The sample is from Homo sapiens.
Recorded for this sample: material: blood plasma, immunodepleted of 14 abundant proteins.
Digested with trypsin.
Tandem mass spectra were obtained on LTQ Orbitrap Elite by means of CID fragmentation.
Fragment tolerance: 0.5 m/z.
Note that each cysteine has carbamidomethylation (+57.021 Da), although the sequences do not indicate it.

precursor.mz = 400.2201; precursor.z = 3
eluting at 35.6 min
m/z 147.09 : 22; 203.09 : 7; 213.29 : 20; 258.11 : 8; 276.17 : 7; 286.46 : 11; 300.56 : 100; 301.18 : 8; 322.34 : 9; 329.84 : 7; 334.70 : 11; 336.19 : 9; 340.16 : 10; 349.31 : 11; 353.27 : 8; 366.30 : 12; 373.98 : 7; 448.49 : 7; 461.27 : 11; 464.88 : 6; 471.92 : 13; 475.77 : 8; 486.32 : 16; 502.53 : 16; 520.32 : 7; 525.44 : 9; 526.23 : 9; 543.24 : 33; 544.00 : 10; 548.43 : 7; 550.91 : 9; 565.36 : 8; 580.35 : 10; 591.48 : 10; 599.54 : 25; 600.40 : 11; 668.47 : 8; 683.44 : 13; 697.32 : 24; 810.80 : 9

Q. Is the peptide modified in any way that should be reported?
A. No, none.

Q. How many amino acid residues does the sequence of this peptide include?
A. The peptide has 10 residues.

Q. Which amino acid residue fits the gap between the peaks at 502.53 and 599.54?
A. Peak-to-peak difference 97.01; matches proline (P), residue mass 97.05.

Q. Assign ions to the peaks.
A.
y1: 147.09
y2: 276.17
y4: 502.53
y5: 599.54
y5++: 300.56
y9++: 543.24
b6: 697.32

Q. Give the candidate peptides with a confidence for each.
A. IFHSDPLIEK
Estimated probability: 99%